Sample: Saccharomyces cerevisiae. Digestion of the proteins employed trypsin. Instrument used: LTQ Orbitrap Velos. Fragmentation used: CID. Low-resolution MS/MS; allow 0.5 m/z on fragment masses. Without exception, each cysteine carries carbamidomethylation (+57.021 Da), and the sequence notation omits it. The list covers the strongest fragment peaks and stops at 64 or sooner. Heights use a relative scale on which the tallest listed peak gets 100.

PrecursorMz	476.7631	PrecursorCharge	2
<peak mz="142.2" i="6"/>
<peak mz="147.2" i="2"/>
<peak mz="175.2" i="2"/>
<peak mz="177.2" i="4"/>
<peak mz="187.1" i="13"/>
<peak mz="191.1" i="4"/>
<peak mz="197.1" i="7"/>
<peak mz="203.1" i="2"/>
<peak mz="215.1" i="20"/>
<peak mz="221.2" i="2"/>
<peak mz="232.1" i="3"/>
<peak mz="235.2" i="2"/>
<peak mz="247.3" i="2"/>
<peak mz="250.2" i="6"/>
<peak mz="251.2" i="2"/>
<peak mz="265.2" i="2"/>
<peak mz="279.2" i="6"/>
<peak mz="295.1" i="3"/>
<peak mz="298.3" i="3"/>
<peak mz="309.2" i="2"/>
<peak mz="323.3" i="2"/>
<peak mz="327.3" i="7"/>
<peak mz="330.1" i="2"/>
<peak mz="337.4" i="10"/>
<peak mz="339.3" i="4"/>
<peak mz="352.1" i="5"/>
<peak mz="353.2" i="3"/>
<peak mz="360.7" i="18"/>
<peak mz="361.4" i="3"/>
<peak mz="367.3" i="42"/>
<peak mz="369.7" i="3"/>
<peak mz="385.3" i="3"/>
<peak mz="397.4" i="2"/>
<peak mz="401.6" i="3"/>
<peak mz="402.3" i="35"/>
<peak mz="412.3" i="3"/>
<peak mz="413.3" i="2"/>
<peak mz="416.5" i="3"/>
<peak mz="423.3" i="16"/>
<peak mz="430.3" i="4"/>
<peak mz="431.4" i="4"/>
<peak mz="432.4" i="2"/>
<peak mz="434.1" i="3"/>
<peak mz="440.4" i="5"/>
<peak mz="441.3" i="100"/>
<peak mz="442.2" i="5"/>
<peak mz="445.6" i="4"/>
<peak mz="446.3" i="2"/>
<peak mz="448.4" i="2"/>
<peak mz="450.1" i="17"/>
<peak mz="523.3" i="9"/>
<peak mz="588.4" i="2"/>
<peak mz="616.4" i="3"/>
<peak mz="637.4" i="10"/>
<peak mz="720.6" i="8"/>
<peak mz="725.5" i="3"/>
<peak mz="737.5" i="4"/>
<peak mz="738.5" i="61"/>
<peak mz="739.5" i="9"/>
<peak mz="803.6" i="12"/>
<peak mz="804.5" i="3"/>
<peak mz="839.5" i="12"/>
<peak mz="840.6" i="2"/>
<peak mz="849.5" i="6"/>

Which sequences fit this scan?
ITTNWSPK(+6)
Confidence: 99%

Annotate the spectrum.
187.1 a2, 197.1 b2-H2O, 215.1 b2, 250.2 y2, 298.3 b3-H2O, 337.4 y3, 360.7 y6-H2O^2+, 402.3 a4, 412.3 b4-H2O, 430.3 b4, 523.3 y4, 616.4 b5, 637.4 y5, 738.5 y6, 739.5 y6 M+1, 839.5 y7, 840.6 y7 M+1

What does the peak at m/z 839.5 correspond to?
The signal at m/z 839.5 is annotated y7: the last 7 residues (TTNWSPK), charge 1+.

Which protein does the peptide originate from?
ADP-ribosylation factor GTPase-activating protein effector protein 1 (AGE1, Q04412), residues 380 to 387.